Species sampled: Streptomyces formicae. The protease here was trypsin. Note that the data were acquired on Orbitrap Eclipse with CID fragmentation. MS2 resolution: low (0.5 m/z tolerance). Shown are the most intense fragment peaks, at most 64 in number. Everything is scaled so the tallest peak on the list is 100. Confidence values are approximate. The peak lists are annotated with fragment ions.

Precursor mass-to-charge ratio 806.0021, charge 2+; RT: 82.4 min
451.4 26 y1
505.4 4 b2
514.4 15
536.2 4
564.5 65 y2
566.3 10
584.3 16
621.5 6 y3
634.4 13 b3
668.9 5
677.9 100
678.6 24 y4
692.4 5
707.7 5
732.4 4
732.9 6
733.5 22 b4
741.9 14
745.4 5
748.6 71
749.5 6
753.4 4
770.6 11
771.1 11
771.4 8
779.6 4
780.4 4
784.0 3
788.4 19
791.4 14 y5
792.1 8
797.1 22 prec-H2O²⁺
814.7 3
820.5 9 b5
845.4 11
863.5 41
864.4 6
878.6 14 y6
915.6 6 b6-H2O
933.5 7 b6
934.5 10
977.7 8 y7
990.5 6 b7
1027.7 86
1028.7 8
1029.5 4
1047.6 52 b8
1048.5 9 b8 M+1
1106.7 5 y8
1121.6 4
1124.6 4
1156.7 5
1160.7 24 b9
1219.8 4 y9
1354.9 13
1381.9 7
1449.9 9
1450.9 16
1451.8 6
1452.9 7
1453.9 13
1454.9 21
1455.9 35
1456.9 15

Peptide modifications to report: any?
Yes, it carries a TMTpro tag on the N-terminus and a TMTpro tag on K10.

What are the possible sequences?
[+304.2071]-SLEVSLGGLK[+304.2071] (confident, 99%)